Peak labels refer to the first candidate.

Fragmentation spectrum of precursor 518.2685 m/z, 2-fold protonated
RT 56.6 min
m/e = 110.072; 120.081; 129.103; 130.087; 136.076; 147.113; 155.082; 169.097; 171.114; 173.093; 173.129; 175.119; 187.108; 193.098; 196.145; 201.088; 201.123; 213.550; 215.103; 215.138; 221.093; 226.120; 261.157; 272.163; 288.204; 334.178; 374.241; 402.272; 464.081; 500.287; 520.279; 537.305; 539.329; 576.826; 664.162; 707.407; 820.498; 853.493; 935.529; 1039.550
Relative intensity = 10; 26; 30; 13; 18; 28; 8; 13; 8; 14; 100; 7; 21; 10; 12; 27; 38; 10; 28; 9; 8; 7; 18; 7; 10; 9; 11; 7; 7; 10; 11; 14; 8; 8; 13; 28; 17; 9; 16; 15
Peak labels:
| m/z | ion |
|---|---|
| 136.076 | immonium Y |
| 175.119 | y1+ |
| 193.098 | a2+ |
| 221.093 | b2+ |
| 288.204 | y2+ |
| 500.287 | y4+ |
Likeliest peptide: GYALMPDLR
Confidence in the match: fairly confident
Chemical formula: C46H74N12O13S | Theoretical neutral mass: 1034.5219 Da | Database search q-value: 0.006 | Residues whose order the peaks leave open: G1-Y2, A3-M5, P6-D7
Probably mixed in: VDLGLYLNK/2 at m/z 517.80, with y1+ 147.113, b2+ 215.103, y2+ 261.157, y3+ 374.241, y4+ 537.305, y6+ 707.407, y7+ 820.498

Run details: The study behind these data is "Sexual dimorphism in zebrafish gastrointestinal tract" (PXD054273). The sample was prepared from Danio rerio. Sample details: material: gastrointestinal tract. Digestion enzyme: trypsin. Data were collected with HCD fragmentation on Q Exactive HF.